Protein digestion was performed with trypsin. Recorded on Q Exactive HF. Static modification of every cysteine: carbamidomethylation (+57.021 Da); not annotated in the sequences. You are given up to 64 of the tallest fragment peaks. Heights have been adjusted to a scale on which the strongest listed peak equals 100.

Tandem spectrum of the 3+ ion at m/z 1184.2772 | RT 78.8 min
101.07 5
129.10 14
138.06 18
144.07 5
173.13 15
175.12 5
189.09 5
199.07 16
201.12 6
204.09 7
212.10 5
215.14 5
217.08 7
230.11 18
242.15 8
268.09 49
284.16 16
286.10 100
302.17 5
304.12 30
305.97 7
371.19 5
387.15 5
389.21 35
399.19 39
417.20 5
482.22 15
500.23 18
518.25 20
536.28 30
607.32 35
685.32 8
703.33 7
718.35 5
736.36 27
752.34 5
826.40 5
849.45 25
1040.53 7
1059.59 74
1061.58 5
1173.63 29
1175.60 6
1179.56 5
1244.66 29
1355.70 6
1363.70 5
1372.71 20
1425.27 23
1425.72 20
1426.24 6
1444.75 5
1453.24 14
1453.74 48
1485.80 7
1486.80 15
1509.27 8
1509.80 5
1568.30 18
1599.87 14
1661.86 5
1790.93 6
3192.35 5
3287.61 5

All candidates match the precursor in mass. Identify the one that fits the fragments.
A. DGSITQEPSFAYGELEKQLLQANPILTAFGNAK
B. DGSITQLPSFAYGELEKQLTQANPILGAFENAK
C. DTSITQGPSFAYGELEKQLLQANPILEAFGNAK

C, namely DTSITQGPSFAYGELEKQLLQANPILEAFGNAK.

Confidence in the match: near certain
Interpreted peaks: imm Q 101.07 | y1-H2O 129.10 | a2 189.09 | b2-H2O 199.07 | y2-NH3 201.12 | int(NP) 212.10 | int(IT) 215.14 | b2 217.08 | int(TQ) 230.11 | int(QL) 242.15 | int(TSI-H2O) 284.16 | b3-H2O 286.10 | int(TSI) 302.17 | b3 304.12 | y4 389.21 | b4-H2O 399.19 | b4 417.20 | b5-H2O 500.23 | b5 518.25 | y5 536.28 | y6 607.32 | b7-H2O 685.32 | b7 703.33 | y7-H2O 718.35 | y7 736.36 | y8 849.45 | y10 1059.59 | y11 1173.63 | y12 1244.66 | y13-NH3 1355.70 | y13 1372.71 | y27-NH3^2 1444.75 | y27^2 1453.24 | y27^2 13C 1453.74 | y14 1485.80